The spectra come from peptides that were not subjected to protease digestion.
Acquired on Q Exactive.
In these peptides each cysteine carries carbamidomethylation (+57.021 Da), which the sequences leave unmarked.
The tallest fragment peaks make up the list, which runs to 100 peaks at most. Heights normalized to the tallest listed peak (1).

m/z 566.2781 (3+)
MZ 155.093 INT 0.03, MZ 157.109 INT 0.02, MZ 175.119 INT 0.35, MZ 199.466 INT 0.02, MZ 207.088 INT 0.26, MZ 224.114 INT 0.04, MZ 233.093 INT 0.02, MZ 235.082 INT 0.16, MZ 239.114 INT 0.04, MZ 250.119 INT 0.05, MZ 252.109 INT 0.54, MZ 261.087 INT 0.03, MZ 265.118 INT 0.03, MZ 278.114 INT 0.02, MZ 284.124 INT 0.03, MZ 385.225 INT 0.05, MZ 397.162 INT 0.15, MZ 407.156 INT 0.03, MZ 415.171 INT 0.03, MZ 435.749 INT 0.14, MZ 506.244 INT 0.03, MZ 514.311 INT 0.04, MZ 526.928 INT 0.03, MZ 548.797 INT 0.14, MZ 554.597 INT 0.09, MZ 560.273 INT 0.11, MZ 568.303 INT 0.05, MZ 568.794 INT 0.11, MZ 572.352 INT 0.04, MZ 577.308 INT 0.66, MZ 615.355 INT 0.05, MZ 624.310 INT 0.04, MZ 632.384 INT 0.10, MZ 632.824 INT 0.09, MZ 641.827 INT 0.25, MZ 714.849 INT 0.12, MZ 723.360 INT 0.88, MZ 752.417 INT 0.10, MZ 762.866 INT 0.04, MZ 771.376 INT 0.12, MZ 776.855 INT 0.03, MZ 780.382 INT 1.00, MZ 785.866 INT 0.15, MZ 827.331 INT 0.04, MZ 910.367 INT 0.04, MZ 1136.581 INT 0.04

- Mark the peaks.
  y1-H2O at 157.109, y1 at 175.119, a2 at 224.114, b2-NH3 at 235.082, internal-TH at 239.114, internal-NY-CO at 250.119, b2 at 252.109, internal-NY at 278.114, internal-EGP at 284.124, y6 2+ at 385.225, b3-H2O at 397.162, internal-NYE at 407.156, b3 at 415.171, y7 2+ at 435.749, y4-NH3 at 514.311, y9 2+ at 548.797, prec-H2O 3+ at 560.273, y10-H2O 2+ at 568.303, y10-NH3 2+ at 568.794, y10 2+ at 577.308, y5-NH3 at 615.355, y5 at 632.384, y11-H2O 2+ at 632.824, y11 2+ at 641.827, y12-NH3 2+ at 714.849, y12 2+ at 723.360, y6-NH3 at 752.417, y13-H2O 2+ at 771.376, y13 2+ at 780.382, b7 at 827.331, b8-H2O at 910.367, y10-NH3 at 1136.581

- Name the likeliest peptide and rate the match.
  HNYEGPETHTSLRR (confident, 99%)

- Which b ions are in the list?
  b2, b3 and b7.

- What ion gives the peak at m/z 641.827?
  m/z 641.827, ion y11 2+, the last 11 residues (EGPETHTSLRR), charge 2+.

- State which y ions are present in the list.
  y1, y5, y6, y7, y9, y10, y11, y12 and y13.